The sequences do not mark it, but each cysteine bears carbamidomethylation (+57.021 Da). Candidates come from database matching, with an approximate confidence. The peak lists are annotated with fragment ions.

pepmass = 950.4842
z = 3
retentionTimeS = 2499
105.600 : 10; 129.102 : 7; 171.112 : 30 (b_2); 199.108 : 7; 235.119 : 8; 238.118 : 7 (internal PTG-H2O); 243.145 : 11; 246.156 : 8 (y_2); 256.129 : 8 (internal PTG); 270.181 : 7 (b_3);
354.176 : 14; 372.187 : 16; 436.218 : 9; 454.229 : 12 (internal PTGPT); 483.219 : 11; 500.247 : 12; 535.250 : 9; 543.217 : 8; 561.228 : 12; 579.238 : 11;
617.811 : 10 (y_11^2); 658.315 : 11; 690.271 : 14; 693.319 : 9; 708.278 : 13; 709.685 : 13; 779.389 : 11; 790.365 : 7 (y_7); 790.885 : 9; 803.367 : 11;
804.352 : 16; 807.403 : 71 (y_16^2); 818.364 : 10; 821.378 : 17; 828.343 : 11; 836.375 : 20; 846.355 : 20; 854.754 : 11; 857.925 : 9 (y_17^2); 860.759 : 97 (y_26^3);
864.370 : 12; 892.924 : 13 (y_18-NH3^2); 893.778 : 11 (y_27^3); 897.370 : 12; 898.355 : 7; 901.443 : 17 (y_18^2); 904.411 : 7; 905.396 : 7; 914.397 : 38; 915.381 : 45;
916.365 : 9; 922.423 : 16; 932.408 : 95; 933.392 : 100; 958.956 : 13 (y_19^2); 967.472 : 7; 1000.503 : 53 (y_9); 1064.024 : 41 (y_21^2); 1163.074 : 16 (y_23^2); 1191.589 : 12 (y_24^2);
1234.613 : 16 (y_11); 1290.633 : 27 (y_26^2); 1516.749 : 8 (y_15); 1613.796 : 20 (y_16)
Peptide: VAVPTGPTPLDSTPPGGAPHPLTGQEEAR [0.99]
PTMs: none | Molecular formula: C124H197N35O42 | Monoisotopic mass: 2848.4355 Da | Precursor mass error: -1.7 ppm | Cleavages seen: 14 of 28 | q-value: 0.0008 | Protein: Ubiquitin carboxyl-terminal hydrolase 19 (USP19, O94966) | Protein's organism: Homo sapiens

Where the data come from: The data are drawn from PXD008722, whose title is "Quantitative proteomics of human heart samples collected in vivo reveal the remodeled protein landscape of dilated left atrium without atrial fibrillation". This one is from Homo sapiens. Experimental condition: material: right atrium biopsy; clinical group: mitral valve regurgitation; fraction: 2. Digest: trypsin. Instrument and fragmentation method: Q Exactive, HCD.